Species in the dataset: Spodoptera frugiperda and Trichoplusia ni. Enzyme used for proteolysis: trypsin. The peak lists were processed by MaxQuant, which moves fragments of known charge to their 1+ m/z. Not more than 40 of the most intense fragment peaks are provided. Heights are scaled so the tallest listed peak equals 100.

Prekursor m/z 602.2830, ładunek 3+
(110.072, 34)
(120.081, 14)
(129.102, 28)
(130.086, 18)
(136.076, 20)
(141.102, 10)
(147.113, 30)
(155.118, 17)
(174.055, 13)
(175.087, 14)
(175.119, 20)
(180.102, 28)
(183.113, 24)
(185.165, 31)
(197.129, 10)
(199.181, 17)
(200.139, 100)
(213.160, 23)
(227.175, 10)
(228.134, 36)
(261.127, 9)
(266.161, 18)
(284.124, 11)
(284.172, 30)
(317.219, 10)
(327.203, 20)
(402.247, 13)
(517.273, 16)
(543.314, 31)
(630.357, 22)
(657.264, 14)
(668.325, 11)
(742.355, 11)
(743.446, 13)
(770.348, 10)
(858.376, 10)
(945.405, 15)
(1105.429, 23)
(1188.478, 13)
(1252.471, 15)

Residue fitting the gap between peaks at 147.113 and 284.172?
It works out to 137.059, which fits histidine (H) (residue mass 137.059).

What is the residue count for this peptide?
It contains 15 residues.

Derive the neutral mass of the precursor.
1803.827 Da = 3 × (m/z − 1.00728).

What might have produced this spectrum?
NLVILM(+15.99)C(+57.02)SC(+57.02)DDAIHK
Reliability: very strong, 99%

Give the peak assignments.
[(147.113, "y1+"), (284.172, "y2+"), (858.376, "y7+"), (945.405, "y8+"), (1105.429, "y9+"), (1252.471, "y10+"), (228.134, "b2+"), (327.203, "b3+"), (129.102, "y1-H2O+"), (130.086, "y1-NH3+"), (266.161, "y2-H2O+"), (1188.478, "y10-CH4SO+"), (200.139, "a2+"), (185.165, "int LV-CO"), (199.181, "int IL-CO"), (213.160, "int LV"), (227.175, "int IL"), (261.127, "int LM(+15.99)"), (110.072, "Imm-H")]